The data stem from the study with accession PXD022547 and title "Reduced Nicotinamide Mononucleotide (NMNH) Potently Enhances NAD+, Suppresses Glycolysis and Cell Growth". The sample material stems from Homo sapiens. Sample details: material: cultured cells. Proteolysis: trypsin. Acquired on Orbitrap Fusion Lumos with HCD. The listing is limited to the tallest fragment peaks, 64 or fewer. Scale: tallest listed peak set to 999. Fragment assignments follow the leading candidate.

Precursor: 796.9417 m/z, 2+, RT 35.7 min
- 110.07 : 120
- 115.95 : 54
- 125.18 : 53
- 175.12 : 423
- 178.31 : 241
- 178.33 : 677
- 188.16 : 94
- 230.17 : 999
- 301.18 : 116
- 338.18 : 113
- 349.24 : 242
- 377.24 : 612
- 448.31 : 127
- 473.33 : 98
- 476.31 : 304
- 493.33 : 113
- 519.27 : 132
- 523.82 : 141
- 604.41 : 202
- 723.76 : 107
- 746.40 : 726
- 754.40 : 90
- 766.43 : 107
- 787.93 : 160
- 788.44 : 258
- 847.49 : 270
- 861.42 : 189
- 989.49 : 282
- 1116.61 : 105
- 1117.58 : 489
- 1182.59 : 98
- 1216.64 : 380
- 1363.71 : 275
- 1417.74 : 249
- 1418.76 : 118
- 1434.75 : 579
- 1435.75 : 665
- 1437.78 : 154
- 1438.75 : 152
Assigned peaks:
175.12: y(1)
519.27: y(4)
746.40: y(6)
861.42: y(7)
989.49: y(8)
604.41: b(3)
847.49: b(5)
1418.76: b(10)
1216.64: b(8)-18
787.93: parent-18^2+
788.44: parent-17^2+
230.17: intact tag
Rank 1: FVK(tmt)QDQVC(cam)IAR - near certain
PTMs: a TMT 6/10/11-plex tag on K3 and carbamidomethylation on C8
Chemical formula: C67[13C]4H118N19[15N]O19S
Calculated mass: 1591.8707 Da
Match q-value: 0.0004
Measured neutral mass: 1591.869 Da
Order not fixed by the main ion series: F1-K3, Q6-V7, C8-A10